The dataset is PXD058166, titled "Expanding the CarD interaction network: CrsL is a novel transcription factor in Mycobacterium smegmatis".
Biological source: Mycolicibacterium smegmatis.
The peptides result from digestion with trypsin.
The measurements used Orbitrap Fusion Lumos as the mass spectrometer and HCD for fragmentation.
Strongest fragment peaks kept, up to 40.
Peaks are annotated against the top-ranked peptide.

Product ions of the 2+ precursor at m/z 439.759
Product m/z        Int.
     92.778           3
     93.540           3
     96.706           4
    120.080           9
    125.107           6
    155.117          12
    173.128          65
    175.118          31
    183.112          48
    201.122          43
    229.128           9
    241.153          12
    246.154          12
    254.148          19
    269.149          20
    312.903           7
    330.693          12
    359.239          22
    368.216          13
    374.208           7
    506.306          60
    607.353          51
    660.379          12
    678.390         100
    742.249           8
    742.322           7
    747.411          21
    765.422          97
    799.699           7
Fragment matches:
y1 +R: 175.118
y2 +A: 246.154
y3 +I: 359.239
y4 +F: 506.306
y5 +T: 607.353
y6 +A: 678.390
y7 +S: 765.422
b2 +LS: 201.122
y2-NH3: 229.128
y6-H2O: 660.379
y6-H2O++: 330.693
y7-H2O: 747.411
y7-H2O++: 374.208
b2-H2O: 183.112
b3-H2O: 254.148
a2: 173.128
imm(F): 120.080
Candidate peptides:
- LSATFIAR [almost certain, 99%]
Mods: none; Molecular formula: C40H67N11O11; Matched intensity: 86%; Backbone bonds with an ion: 7 of 7; Protein: DoxX (MSMEI_3172, I7FDP6); Location: 2-9